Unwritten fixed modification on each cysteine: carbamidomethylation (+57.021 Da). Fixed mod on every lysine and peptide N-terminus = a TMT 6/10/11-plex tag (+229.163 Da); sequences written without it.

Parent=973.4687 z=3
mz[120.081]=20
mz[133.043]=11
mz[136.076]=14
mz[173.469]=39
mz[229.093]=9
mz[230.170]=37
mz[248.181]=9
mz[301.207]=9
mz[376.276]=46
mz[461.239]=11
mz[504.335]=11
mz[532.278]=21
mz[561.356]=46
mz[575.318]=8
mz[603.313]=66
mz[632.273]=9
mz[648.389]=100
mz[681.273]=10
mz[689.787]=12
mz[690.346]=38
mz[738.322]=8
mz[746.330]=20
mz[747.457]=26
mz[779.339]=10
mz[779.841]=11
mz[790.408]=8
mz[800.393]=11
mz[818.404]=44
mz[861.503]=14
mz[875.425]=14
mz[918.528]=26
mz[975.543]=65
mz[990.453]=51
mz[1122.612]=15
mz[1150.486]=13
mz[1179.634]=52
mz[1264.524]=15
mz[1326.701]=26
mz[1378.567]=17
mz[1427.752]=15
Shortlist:
1. ACAASQGDCNNLTFGFGGNVSGQK | very high
Mods: only the fixed ones | Molecular formula: C116[13C]8H194N34[15N]2O41S2 | Calculated mass: 2917.3853 Da | Error: -0.3 ppm | Explained intensity: 86% | Bond coverage: 23 of 23 | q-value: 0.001 | Precursor neutral mass: 2917.384 Da | Stretches of unproven order: none
Peak identities: y4 648.389, b4 603.313, y8 975.543, y10 1179.634, b8 990.453, y3 561.356, y1 376.276, b6 818.404, b5 690.346, cleaved tag 230.170, y11 1326.701, y7 918.528, y5 747.457, b3 532.278, F immonium 120.081, b11 1378.567, y9 1122.612, b10 1264.524, y12 1427.752, y6 861.503, b7 875.425, b9 1150.486, C(cam) immonium 133.043, b2 461.239, y2 504.335, b6-H2O 800.393, b1 301.207, internal-NN 229.093, a4 575.318, a6 790.408

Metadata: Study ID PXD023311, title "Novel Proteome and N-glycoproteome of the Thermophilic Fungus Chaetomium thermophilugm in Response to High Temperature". The sample is from Thermochaetoides thermophila. Sample details: strain: CGMCC 3.17990; material: mycelium; medium: CCM medium; time: 3 days growth; temperature: 30, 50 and 55 °C mixed in one TMT set; fraction: 2. The protein sample was treated with trypsin for digestion. Recorded with HCD fragmentation (instrument: Q Exactive Plus).